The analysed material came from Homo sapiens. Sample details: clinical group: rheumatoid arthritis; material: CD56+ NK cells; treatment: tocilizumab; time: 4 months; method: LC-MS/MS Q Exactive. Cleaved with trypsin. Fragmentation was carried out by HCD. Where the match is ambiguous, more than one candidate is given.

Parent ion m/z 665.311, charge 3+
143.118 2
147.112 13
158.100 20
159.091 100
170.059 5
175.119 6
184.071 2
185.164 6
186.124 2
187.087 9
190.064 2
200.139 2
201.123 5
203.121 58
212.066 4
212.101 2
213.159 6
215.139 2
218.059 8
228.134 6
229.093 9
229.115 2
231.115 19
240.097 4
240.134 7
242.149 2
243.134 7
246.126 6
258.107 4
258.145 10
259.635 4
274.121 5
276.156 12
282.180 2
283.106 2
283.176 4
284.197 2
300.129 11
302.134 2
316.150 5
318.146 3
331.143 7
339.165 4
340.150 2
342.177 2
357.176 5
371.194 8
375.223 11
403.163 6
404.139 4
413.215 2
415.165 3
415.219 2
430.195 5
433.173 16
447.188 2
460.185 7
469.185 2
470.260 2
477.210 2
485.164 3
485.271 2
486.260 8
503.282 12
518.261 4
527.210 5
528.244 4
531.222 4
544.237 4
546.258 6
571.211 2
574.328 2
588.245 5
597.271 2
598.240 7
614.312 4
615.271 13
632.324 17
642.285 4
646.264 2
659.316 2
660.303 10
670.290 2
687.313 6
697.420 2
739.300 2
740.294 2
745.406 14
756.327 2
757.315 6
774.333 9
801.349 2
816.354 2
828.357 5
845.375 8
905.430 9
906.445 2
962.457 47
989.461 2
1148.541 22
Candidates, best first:
1. MVSDINNAWGC(cam)LEQVEK via the M+1 peak (prob. 90%)
Formula: C84H133N23O29S2
Monoisotopic mass: 1991.9081 Da
Intensity explained: 77%
Bonds covered: 15 of 16
Neutral mass: 1992.911 Da (M+1 peak)
Order not shown by the fragments: M1-V2
Peak assignments: y1 (147.112) | imm(W) (159.091) | int GC(cam)-28 (190.064) | int IN-28 (200.139) | a2 (203.121) | int LE-28 (215.139) | int GC(cam) (218.059) | int IN (228.134) | int NN (229.093) | b2 (231.115) | int EQ-18 (240.097) | int LE (243.134) | int C(cam)L-28 (246.126) | int EQ (258.107) | y2-18 (258.145) | int C(cam)L (274.121) | y2 (276.156) | int NNA (300.129) | int VSD (302.134) | int SDI (316.150) | b3 (318.146) | int GC(cam)L (331.143) | int EQV-18 (339.165) | int INN (342.177) | int EQV (357.176) | int LEQ (371.194) | y3 (375.223) | int C(cam)LE (403.163) | int WGC(cam) (404.139) | int INNA (413.215) | b4-18 (415.165) | int VSDI (415.219) | int SDIN (430.195) | b4 (433.173) | int GC(cam)LE (460.185) | int LEQV (470.260) | y4-18 (485.271) | y4-17 (486.260) | y4 (503.282) | a5 (518.261) | b5-18 (528.244) | int C(cam)LEQ (531.222) | b5 (546.258) | y5-18 (614.312) | y5 (632.324) | b6-18 (642.285) | b6 (660.303) | y6 (745.406) | b7-18 (756.327) | b7-17 (757.315) | b7 (774.333) | b8-17 (828.357) | b8 (845.375) | y7 (905.430) | y8 (962.457) | y9 (1148.541)